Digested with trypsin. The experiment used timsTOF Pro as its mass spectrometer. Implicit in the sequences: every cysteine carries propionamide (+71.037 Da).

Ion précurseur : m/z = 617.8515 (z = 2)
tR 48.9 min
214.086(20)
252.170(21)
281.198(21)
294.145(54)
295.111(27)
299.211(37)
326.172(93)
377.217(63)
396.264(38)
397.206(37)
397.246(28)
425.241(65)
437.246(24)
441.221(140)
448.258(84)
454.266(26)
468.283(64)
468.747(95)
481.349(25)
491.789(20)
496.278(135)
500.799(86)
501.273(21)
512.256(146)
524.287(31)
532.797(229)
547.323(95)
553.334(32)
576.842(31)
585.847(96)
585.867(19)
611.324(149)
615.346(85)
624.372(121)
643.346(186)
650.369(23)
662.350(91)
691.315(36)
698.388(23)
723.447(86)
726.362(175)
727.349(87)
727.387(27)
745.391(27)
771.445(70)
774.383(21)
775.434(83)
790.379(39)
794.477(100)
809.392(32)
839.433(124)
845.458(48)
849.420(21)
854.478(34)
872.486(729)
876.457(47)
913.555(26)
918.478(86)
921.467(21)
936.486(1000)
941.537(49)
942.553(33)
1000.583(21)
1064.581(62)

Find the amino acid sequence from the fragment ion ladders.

Converting the precursor at m/z 617.8515 (2+) to neutral mass gives 1233.688 Da.

The y series is read from the C-terminus and starts from water plus a proton (19.018):
y2 294.145: +275.127 = a gap (could be F + Q, or K + M(+15.99), in either order)
y3 441.221: +147.076 = F
y4 512.256: +71.035 = A
y5 611.324: +99.068 = V
y6 726.362: +115.038 = D
y7 839.433: +113.071 = L/I
y8 936.486: +97.053 = P
y9 1064.581: +128.095 = K
The last y ion falls 170.11 short of MH+, which corresponds to a gap (could be A + V, or G + L/I, in either order)

b ladder from the N-terminus, baseline proton = 1.007:
b? 299.211: +298.204 = unidentified residues
b? 396.264: +97.053 = P
b? 624.372: +228.108 = a gap (could be D + L/I, or E + V, or M + P, in either order)
b? 723.447: +99.075 = V
b? 794.477: +71.030 = A
b? 941.537: +147.060 = F
Gap from the last b ion to MH+ - H2O: 275.15 = a gap (could be F + K, or K + M(+15.99), in either order)

The steps fix [170.11 Da]KPLDVAF[275.127 Da], where a mass stands for residues that they leave open. Mass does not tell L from I, so L stands for either.

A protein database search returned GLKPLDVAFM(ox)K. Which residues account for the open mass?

Gap 170.11 -> GL (170.106)
Gap 275.127 -> M(ox)K (275.130)
Total: 1233.679 Da calculated, 1233.688 Da from the precursor.

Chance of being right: 99%
Peak annotations: 294.145 is y2, 441.221 is y3, 512.256 is y4, 611.324 is y5, 726.362 is y6, 839.433 is y7, 936.486 is y8, 468.747 is y8(2+), 1064.581 is y9, 532.797 is y9(2+), 299.211 is b3, 396.264 is b4, 624.372 is b6, 723.447 is b7, 794.477 is b8, 941.537 is b9, 377.217 is y3-CH4SO, 448.258 is y4-CH4SO, 547.323 is y5-CH4SO, 662.350 is y6-CH4SO, 775.434 is y7-CH4SO, 872.486 is y8-CH4SO, 918.478 is y8-H2O, 1000.583 is y9-CH4SO, 500.799 is y9-CH4SO(2+), 524.287 is y9-NH3(2+), 281.198 is b3-H2O, 913.555 is a9, 585.847 is parent-CH4SO(2+), 295.111 is int(FM(ox)), 326.172 is int(PLD), 425.241 is int(PLDV), 454.266 is int(KPLD), 496.278 is int(PLDVA), 643.346 is int(PLDVAF)